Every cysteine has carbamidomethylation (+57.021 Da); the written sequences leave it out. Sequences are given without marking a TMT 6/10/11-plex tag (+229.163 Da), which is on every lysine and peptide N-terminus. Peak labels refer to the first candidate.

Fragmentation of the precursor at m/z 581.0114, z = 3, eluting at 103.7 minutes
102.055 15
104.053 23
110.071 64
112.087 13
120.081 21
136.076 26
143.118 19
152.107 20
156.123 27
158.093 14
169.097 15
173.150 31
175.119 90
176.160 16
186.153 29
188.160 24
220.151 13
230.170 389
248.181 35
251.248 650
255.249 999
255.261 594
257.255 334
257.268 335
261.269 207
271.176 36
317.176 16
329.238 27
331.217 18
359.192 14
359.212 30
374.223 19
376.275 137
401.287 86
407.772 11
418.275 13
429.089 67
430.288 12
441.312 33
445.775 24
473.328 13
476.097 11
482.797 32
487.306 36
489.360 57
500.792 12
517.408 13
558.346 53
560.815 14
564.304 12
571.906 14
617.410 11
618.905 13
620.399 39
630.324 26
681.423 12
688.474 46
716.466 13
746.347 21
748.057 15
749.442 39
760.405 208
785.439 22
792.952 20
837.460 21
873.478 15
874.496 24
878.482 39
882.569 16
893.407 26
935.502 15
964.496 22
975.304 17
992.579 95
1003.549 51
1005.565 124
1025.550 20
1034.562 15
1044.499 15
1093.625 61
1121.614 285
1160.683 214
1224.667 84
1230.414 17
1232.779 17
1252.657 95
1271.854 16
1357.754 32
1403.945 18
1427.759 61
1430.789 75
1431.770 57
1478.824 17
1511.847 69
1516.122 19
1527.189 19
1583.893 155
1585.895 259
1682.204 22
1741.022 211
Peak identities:
mz,ion
102.06,immonium E
104.05,immonium M
120.08,immonium F
230.17,cleaved tag
331.22,a1
359.21,b1
376.28,y1
489.36,y2
620.40,y3
688.47,a2
716.47,b2
749.44,y4
878.48,y5
992.58,b4
1025.55,y6
1093.63,a5
1121.61,b5
1224.67,a6
1252.66,b6
1741.02,prec
Best hit: EKFEEMIK 0.90
Modifications: only the fixed ones | Share of listed intensity explained: 23% | Bond coverage: 7 of 7 | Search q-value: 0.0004 | From protein: T-complex protein 1 subunit epsilon (A0A3Q2CIH6) | Species: Cyprinodon variegatus | Measured neutral mass: 1740.012 Da | Order not fixed by the main ion series: none

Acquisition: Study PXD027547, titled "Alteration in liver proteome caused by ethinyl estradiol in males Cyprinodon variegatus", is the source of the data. Sample from Cyprinodon variegatus. Conditions of this sample: run type: fraction series; material: liver; sex: male; TMT mix: 5 ethinyl estradiol 100 ng/L pools and 5 solvent control (DMSO) pools; time: 7 days exposure. Enzymatic digestion was performed using trypsin. Instrument = LTQ Orbitrap Elite.